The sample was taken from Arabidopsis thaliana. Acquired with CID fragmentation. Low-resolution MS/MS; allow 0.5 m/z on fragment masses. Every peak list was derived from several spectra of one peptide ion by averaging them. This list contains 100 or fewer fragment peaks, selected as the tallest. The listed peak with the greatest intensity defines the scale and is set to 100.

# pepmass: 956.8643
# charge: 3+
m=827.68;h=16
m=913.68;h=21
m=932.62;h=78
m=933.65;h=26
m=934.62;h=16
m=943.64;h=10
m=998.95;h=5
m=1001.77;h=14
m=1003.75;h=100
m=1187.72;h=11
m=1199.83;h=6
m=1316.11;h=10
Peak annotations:
827.68	b14++ or y5-H2O+
932.62	y6+ or b7+
1003.75	b18-H2O++
Plausible peptides:
  (itraq8)-SLAGVTVC(cam)DAGC(cam)GTGLLSIPLAK(itraq8), 0.60
  something else, 0.40